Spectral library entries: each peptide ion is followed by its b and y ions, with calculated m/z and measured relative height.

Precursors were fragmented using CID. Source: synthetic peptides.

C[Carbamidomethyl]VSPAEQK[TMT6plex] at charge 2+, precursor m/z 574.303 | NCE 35
BEGIN PEAKS
260.106[24] b(2)
347.138[52] b(3)
376.276[30] y(1)
401.237[65] y(5)^2+
444.191[4] b(4)
444.753[68] y(6)^2+
494.287[4] y(7)^2+
504.334[26] y(2)
515.228[8] b(5)
633.377[12] y(3)
644.271[18] b(6)
704.414[3] y(4)
772.329[8] b(7)
801.467[100] y(5)
888.499[57] y(6)
END PEAKS

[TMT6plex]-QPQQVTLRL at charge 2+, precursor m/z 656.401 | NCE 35
BEGIN PEAKS
358.229[60] b(1)
477.790[2] y(8)^2+
502.335[4] y(4)
583.340[6] b(3)
590.854[40] b(8)^2+
601.403[35] y(5)
711.399[8] b(4)
729.462[4] y(6)
810.467[13] b(5)
911.515[10] b(6)
954.573[100] y(8)
1024.599[4] b(7)
END PEAKS

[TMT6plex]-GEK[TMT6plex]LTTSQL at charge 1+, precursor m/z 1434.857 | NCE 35
BEGIN PEAKS
416.234[2] b(2)
773.492[53] b(3)
886.576[64] b(4)
987.624[40] b(5)
1019.630[34] y(7)
1088.672[41] b(6)
1148.672[9] y(8)
1175.704[38] b(7)
1303.762[100] b(8)
END PEAKS

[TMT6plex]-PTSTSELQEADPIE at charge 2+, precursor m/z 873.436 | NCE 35
BEGIN PEAKS
358.197[48] y(3)
473.224[33] y(4)
544.261[10] y(5)
673.304[19] y(6)
801.362[19] y(7)
832.425[33] b(6)
914.447[10] y(8)
945.509[19] b(7)
1073.568[33] b(8)
1202.610[14] b(9)
1273.647[52] b(10)
1388.674[100] b(11)
END PEAKS

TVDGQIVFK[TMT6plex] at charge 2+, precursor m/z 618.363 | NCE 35
BEGIN PEAKS
201.123[2] b(2)
316.150[3] b(3)
368.252[1] y(4)^2+
373.172[1] b(4)
376.276[57] y(1)
460.792[1] y(6)^2+
501.230[9] b(5)
518.305[7] y(7)^2+
523.344[100] y(2)
567.840[4] y(8)^2+
622.413[17] y(3)
713.383[17] b(7)
735.497[38] y(4)
860.451[5] b(8)
863.555[4] y(5)
920.577[5] y(6)
1035.604[7] y(7)
END PEAKS

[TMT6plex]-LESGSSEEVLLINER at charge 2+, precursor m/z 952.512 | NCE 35
BEGIN PEAKS
304.162[2] y(2)
343.254[30] b(1)
418.204[14] y(3)
472.297[58] b(2)
531.289[28] y(4)
559.329[22] b(3)
616.350[20] b(4)
644.373[31] y(5)
673.352[2] y(12)^2+
703.382[24] b(5)
757.457[36] y(6)
790.414[20] b(6)
856.525[55] y(7)
919.457[49] b(7)
985.568[44] y(8)
1048.500[100] b(8)
1114.610[18] y(9)
1147.568[76] b(9)
1201.642[29] y(10)
1260.652[71] b(10)
1288.674[27] y(11)
1345.696[41] y(12)
1373.736[51] b(11)
1432.728[88] y(13)
1486.820[25] b(12)
1561.770[52] y(14)
1600.863[6] b(13)
1729.906[23] b(14)
END PEAKS

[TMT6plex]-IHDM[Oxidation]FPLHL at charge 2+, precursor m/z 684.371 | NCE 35
BEGIN PEAKS
269.161[14] y(2)
343.254[5] b(1)
382.245[1] y(3)
445.226[7] b(5)^2+
479.298[16] y(4)
480.313[7] b(2)
493.752[5] b(6)^2+
513.247[4] y(8)^2+
550.294[10] b(7)^2+
595.340[42] b(3)
618.823[100] b(8)^2+
626.366[5] y(5)
742.376[4] b(4)
773.401[19] y(6)
888.428[3] y(7)
889.444[23] b(5)
986.497[2] b(6)
1025.487[5] y(8)
1099.581[33] b(7)
END PEAKS

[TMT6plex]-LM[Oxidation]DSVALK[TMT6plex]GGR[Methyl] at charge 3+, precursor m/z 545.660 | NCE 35
BEGIN PEAKS
189.135[6] y(1)
303.178[4] y(3)
330.721[2] y(4)^2+
343.254[4] b(1)
387.263[4] y(5)^2+
422.782[7] y(6)^2+
472.316[6] y(7)^2+
490.290[3] b(2)
515.832[100] y(8)^2+
573.346[4] y(9)^2+
605.317[21] b(3)
646.863[6] y(10)^2+
660.435[2] y(4)
666.902[9] b(8)^2+
692.349[12] b(4)
695.412[5] b(9)^2+
723.923[19] b(10)^2+
773.519[3] y(5)
791.417[2] b(5)
844.557[1] y(6)
862.454[2] b(6)
END PEAKS

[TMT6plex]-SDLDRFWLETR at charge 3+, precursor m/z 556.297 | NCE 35
BEGIN PEAKS
175.119[5] y(1)
259.650[3] y(4)^2+
276.167[47] y(2)
317.202[2] b(1)
405.209[3] y(3)
408.724[12] b(5)^2+
426.224[3] y(6)^2+
432.229[34] b(2)
482.258[3] b(6)^2+
504.275[22] y(7)^2+
518.293[8] y(4)
545.313[3] b(3)
561.788[3] y(8)^2+
575.298[11] b(7)^2+
618.330[35] y(9)^2+
631.840[11] b(8)^2+
660.340[26] b(4)
675.844[1] y(10)^2+
696.361[100] b(9)^2+
704.373[8] y(5)
746.885[11] b(10)^2+
851.441[8] y(6)
END PEAKS

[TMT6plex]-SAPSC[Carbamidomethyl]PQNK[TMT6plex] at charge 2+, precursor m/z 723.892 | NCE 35
BEGIN PEAKS
317.202[38] b(1)
358.219[9] y(4)^2+
376.276[20] y(1)
388.239[53] b(2)
481.750[3] y(6)^2+
490.319[16] y(2)
530.276[13] y(7)^2+
565.795[8] y(8)^2+
572.324[6] b(4)
618.377[6] y(3)
732.355[7] b(5)
875.461[9] y(5)
957.466[13] b(7)
962.493[10] y(6)
1059.545[100] y(7)
1071.509[16] b(8)
1130.583[25] y(8)
END PEAKS

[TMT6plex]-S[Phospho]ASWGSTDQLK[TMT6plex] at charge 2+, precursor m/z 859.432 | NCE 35
BEGIN PEAKS
376.276[39] y(1)
397.169[9] b(1)
468.206[3] b(2)
489.360[16] y(2)
555.238[3] b(3)
582.317[2] y(8)^2+
617.418[100] y(3)
625.833[5] y(9)^2+
661.351[4] y(10)^2+
732.445[27] y(4)
741.317[7] b(4)
798.339[11] b(5)
833.493[26] y(5)
885.371[2] b(6)
920.525[16] y(6)
977.547[50] y(7)
986.418[3] b(7)
1101.445[47] b(8)
1163.626[24] y(8)
1229.504[5] b(9)
1250.658[20] y(9)
1321.695[25] y(10)
1342.588[15] b(10)
END PEAKS